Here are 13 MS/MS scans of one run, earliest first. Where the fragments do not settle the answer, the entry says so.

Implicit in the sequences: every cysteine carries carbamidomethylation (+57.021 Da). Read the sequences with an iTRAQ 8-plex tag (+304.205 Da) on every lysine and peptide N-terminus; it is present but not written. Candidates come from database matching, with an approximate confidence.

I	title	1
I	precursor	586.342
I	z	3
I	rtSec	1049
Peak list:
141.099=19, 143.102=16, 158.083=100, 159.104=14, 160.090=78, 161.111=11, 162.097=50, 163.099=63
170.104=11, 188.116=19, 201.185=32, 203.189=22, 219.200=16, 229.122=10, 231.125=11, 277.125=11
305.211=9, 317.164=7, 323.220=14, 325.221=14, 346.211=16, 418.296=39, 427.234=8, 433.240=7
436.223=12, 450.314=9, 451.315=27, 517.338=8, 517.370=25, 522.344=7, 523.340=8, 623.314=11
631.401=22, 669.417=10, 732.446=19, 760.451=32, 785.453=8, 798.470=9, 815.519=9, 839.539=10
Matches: no peptide assigned

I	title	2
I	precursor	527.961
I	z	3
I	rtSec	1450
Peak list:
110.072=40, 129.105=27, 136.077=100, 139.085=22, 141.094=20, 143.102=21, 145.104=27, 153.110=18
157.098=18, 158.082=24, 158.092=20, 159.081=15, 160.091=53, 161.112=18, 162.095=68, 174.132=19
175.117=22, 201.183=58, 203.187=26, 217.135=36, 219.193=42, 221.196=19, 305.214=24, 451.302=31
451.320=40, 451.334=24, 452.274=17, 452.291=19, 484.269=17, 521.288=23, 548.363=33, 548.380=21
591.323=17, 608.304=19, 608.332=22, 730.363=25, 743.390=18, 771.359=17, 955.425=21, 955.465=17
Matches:
1) FYDSNTVK [unlikely]
Identified fragments:
- 451.320: y1
- 484.269: y6 2+
- 452.274: b1
- 730.363: b3
- 136.077: immonium Y
- 305.214: whole tag

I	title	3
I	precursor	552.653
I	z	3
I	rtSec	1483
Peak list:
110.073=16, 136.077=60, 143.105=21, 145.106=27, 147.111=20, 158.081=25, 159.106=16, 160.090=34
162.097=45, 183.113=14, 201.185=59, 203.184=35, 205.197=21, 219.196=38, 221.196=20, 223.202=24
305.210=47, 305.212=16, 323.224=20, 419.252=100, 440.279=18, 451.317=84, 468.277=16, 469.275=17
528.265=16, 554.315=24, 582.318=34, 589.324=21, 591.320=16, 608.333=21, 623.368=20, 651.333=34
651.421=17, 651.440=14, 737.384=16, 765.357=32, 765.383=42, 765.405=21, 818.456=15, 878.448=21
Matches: unidentified

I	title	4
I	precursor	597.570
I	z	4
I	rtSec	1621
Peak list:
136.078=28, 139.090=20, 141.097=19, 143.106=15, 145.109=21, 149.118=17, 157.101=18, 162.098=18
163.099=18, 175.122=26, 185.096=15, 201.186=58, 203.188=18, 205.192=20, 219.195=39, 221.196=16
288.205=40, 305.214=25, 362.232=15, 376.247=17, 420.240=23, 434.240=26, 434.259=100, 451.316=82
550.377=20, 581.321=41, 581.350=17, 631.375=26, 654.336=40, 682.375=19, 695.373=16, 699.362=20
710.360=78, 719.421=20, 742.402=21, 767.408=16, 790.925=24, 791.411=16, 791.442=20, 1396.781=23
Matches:
1) EFEPPSAGAAVTARPGQEIR [probable]
Modifications: only the fixed ones; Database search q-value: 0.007
Identified fragments:
- 175.122: y1
- 288.205: y2
- 1396.781: y14
- 742.402: y15 2+
- 790.925: y16 2+
- 434.259: b1
- 581.321: b2
- 710.360: b3
- 682.375: a3
- 305.214: whole tag

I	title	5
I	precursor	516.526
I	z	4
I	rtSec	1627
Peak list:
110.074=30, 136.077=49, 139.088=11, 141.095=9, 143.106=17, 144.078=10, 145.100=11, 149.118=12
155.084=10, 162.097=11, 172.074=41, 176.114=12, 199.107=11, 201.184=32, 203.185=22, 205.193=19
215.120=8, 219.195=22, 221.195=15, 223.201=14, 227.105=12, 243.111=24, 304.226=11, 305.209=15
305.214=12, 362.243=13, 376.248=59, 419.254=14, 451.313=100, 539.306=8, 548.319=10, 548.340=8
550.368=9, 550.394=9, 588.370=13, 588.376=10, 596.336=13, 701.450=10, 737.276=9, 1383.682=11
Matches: unidentified

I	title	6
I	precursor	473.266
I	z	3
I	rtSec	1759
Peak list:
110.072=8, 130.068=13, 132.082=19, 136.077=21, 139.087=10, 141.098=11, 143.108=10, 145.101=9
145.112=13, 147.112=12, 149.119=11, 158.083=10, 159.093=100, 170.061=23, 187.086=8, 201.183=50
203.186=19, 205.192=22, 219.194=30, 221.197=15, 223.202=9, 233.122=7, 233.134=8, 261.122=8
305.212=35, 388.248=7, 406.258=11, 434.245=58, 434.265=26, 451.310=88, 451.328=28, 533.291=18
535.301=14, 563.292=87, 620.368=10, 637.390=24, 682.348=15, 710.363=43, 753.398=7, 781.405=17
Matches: no confident match

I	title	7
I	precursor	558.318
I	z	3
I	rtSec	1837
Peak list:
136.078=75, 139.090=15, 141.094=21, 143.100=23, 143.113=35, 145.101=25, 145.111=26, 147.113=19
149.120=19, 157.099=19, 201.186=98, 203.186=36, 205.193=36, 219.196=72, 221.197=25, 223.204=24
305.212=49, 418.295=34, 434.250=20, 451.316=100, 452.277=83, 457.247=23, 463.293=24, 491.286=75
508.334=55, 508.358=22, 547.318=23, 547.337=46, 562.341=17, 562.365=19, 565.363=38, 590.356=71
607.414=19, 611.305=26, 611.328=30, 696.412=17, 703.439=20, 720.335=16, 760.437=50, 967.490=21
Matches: unknown

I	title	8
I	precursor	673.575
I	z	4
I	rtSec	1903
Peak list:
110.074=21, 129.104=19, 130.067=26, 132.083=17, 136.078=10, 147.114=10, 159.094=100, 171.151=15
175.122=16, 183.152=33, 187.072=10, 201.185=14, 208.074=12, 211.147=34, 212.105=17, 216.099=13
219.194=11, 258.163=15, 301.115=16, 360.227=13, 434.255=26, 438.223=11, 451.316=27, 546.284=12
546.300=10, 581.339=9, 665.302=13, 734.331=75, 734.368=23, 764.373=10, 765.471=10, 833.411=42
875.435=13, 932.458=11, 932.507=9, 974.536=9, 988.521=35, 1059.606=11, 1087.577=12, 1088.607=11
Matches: unassigned

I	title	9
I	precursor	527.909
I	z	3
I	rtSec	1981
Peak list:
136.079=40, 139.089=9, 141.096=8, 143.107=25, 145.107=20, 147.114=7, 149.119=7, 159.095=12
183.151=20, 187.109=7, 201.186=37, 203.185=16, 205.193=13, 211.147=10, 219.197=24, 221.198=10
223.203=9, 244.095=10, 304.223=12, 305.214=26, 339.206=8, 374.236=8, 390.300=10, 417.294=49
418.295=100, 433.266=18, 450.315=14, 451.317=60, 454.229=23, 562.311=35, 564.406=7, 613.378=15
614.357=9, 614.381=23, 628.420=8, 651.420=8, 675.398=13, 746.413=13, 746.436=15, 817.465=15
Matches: no reliable match

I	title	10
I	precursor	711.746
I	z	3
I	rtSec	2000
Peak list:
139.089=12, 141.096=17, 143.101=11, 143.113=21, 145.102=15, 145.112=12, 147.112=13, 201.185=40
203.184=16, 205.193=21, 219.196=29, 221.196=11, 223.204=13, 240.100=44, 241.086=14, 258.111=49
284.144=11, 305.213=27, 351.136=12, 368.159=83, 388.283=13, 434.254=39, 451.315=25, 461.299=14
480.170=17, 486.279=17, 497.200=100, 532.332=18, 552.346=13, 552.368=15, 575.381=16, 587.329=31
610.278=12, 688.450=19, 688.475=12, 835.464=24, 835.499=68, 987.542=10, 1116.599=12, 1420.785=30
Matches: unassigned

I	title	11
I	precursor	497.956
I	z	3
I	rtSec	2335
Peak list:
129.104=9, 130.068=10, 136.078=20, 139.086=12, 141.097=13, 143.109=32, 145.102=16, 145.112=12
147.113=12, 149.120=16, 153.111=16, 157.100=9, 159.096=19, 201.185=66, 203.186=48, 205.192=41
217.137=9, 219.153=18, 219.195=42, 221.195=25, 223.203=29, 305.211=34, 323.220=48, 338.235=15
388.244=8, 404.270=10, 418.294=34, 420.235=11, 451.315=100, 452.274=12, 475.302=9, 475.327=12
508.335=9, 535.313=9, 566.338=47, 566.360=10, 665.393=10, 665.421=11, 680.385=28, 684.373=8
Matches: none found

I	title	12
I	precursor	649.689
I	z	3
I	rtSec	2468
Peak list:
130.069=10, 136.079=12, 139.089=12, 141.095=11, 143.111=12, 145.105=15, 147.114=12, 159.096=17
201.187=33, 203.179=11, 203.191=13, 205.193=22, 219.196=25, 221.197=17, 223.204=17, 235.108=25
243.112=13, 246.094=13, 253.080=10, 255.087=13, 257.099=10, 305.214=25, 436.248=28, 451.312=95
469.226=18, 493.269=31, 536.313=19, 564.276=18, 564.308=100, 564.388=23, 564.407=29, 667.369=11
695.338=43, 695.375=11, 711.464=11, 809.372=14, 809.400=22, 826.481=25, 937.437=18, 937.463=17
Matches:
1) MGAMNQALNFIK picked at isotope +1 [probable]
Modifications: only the fixed ones
Identified fragments:
- 451.312: y1
- 564.407: y2
- 711.464: y3
- 436.248: b1
- 493.269: b2
- 564.308: b3
- 695.338: b4
- 809.400: b5
- 937.463: b6
- 536.313: a3

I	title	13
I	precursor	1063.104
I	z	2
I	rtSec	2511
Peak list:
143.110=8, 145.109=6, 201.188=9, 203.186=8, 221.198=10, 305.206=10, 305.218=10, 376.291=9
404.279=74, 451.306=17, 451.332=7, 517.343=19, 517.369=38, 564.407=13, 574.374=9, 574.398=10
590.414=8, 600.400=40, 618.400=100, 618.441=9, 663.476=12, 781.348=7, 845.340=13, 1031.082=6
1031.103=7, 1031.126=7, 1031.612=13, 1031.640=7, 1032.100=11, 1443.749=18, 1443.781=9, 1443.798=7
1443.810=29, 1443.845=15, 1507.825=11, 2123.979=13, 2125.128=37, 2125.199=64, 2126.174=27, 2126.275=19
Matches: unidentified

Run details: The biological source of the sample is Felis catus. Sample conditions: time: 7 days post-infection. The sample was digested using trypsin. Run on TripleTOF 5600.